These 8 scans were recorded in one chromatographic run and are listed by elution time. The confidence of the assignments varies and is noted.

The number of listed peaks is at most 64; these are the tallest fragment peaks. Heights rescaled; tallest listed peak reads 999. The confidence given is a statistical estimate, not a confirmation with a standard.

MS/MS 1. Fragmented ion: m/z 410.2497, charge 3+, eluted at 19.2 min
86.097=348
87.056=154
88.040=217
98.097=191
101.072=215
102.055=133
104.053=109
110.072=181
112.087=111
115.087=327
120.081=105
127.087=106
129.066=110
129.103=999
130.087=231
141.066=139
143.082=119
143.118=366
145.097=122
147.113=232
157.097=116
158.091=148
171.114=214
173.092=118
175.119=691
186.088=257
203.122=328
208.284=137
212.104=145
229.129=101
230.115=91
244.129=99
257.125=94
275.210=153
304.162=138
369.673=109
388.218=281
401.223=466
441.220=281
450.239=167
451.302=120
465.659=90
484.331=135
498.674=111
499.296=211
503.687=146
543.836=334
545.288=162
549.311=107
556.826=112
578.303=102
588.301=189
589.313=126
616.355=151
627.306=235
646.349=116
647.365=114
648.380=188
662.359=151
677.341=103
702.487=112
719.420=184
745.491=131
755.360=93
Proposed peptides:
  [Carbamyl]-VGGAAQTKVVKK (confidence 0.40)
Fragment annotation:
129.103 → y1-18
543.836 → y11^2+
115.087 → a1
147.113 → y1
130.087 → y1-17
101.072 → Imm-Q
275.210 → y2
451.302 → y8^2+
143.082 → b1
702.487 → y6
229.129 → a3
257.125 → b3

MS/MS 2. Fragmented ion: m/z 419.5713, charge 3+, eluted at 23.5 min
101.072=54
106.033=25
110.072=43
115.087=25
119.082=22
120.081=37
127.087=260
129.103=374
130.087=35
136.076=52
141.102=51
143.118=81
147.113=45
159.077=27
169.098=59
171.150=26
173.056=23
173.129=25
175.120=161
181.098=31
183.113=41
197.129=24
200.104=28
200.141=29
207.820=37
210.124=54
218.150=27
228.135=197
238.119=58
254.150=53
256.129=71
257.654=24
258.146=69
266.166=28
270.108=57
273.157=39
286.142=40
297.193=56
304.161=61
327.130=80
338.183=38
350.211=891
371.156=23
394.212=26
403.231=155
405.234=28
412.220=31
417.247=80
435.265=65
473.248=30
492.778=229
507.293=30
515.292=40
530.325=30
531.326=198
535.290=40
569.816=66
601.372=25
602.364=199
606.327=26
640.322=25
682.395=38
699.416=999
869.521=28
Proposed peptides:
  TK[Carbamyl]DGIPAKVER (confidence 0.75)
  [Carbamyl]-TKDGIPAKVER (confidence 0.10)
Fragment annotation for the leading candidate:
699.416 → y6
350.211 → y6^2+
492.778 → y9^2+
602.364 → y5
531.326 → y4
175.120 → y1
403.231 → y3
256.129 → b2-17
569.816 → y10-17^2+
435.265 → y8^2+
304.161 → y2
169.098 → internal-PA
297.193 → internal-PAK
141.102 → internal-PA-28
286.142 → internal-DGI
273.157 → b2
682.395 → y6-17
200.141 → internal-AK
869.521 → y8
266.166 → y4^2+
257.654 → y4-17^2+
371.156 → b3-17
173.056 → internal-DG

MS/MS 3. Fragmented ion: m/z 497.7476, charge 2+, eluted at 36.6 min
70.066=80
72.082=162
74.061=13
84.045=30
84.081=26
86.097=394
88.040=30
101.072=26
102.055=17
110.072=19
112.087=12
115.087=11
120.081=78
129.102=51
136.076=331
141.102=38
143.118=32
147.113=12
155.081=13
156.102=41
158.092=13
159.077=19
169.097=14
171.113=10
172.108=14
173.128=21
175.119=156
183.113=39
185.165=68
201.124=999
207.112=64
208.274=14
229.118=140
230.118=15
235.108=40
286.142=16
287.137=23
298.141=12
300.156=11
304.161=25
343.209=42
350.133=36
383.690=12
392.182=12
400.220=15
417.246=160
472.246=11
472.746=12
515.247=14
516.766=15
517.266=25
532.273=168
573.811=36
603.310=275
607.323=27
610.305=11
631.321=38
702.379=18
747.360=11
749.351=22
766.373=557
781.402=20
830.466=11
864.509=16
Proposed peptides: unassigned

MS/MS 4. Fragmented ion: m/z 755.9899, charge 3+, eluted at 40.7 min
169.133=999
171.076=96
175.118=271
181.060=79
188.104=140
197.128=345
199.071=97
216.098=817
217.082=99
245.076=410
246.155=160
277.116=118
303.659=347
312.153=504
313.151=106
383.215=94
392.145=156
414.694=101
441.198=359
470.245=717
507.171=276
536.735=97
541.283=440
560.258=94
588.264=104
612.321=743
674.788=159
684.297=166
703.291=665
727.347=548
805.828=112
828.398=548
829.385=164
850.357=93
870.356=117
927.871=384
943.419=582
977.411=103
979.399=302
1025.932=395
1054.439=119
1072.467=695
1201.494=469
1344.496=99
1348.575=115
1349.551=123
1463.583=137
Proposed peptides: unassigned

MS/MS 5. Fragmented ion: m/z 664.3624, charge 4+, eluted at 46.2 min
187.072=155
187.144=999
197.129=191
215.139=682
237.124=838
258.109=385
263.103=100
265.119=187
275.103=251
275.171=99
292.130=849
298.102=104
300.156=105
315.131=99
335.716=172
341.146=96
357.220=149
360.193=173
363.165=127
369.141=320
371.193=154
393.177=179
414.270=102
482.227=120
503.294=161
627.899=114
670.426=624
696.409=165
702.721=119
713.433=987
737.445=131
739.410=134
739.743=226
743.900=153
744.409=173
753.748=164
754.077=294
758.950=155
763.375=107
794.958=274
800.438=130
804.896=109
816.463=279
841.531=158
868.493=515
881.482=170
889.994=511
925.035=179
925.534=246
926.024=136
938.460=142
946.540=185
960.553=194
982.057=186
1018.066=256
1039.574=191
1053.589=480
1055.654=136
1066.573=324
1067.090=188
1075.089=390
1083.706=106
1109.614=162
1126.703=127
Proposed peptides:
  ITYQADALFDFDKATLKPLGK[Carbamyl]QK (confidence 0.80)
Fragment annotation:
187.144 → a2
713.433 → y6
292.130 → internal-YQ
237.124 → internal-TY-28
215.139 → b2
889.994 → y15^2+
1075.089 → y19^2+
258.109 → internal-ADA
1066.573 → y19-17^2+
816.463 → y14^2+
197.129 → b2-18
1039.574 → y18^2+
265.119 → internal-TY
982.057 → y17^2+
946.540 → y16^2+
393.177 → internal-TYQ
360.193 → b3-18
881.482 → y15-17^2+
696.409 → y6-17
503.294 → y4
841.531 → y7
758.950 → y13^2+
187.072 → internal-AD
371.193 → internal-ADAL
357.220 → y6^2+
1055.654 → y9
363.165 → internal-YQA
1126.703 → y10
627.899 → y11^2+
300.156 → internal-DAL
414.270 → internal-KATL
263.103 → internal-FD
275.171 → y2
315.131 → internal-QAD

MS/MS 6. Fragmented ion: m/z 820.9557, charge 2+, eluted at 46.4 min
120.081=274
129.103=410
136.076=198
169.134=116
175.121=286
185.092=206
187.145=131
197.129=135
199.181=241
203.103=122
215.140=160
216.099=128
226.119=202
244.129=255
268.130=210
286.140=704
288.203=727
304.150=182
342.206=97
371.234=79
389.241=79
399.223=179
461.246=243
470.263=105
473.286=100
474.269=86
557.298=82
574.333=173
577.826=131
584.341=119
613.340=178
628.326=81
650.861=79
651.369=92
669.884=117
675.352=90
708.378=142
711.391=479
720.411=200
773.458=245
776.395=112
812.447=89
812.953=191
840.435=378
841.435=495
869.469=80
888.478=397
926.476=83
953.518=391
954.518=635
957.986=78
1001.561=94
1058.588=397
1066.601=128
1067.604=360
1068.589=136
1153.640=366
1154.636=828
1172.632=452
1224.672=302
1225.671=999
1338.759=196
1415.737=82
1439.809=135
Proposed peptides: unknown

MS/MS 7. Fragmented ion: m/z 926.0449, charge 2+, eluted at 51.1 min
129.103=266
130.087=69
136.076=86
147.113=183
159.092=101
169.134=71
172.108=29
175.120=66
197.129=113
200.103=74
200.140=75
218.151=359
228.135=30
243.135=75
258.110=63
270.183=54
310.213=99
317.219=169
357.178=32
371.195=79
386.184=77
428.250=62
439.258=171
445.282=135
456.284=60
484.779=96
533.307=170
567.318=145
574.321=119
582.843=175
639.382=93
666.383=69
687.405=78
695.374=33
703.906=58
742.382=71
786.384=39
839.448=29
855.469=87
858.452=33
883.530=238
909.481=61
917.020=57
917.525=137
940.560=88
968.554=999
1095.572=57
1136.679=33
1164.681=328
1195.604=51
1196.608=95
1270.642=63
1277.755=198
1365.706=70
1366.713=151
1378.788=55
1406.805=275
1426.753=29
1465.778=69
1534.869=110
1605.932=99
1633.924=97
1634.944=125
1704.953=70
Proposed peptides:
  [Carbamyl]-ISNIRDLLPVLEQVAK (confidence 0.35)
Fragment annotation:
968.554 → b8
218.151 → y2
1164.681 → b10
1406.805 → b12
129.103 → a1
883.530 → y8
1277.755 → b11
147.113 → y1
582.843 → b10^2+
439.258 → internal-DLLP
533.307 → b9^2+
317.219 → y3
567.318 → internal-PVLEQ
917.525 → p-17^2+
445.282 → y4
574.321 → y5
197.129 → internal-PV
1534.869 → b13
310.213 → internal-LPV
1605.932 → a14
1633.924 → b14
484.779 → b8^2+
639.382 → b11^2+
940.560 → a8
855.469 → b7
371.195 → internal-LEQ
687.405 → y6
200.140 → y2-18
243.135 → internal-LE
169.134 → internal-PV-28
742.382 → b6
1704.953 → b15
130.087 → y1-17
666.383 → internal-PVLEQV
258.110 → internal-EQ
428.250 → y4-17
703.906 → b12^2+
1136.679 → a10
357.178 → internal-EQV
228.135 → internal-NI

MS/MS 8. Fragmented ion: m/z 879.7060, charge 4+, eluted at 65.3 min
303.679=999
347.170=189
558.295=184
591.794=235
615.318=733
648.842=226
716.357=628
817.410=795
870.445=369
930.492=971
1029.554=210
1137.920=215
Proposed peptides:
  LIQDDAATISATLVELVDTAGC[Carbamidomethyl]DLVLTTGGTGPAR with an M+1 precursor (confidence 0.55)
Fragment annotation:
930.492 → y10
817.410 → y9
615.318 → y7
716.357 → y8
1029.554 → y11
558.295 → y6

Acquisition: This one is from Burkholderia sp. H5.7(2011). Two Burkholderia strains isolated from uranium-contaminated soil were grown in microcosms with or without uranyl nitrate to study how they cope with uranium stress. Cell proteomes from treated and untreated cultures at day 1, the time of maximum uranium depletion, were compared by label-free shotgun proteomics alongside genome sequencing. Sample details: strain: SRS-46; genome: SAMN08567954; material: cells; treatment: untreated (no uranium); dose: 0 µM uranium; time: 1 day; medium: 4 M medium with 0.04% yeast extract. Digestion was done with trypsin. The mass spectrometer was Q Exactive.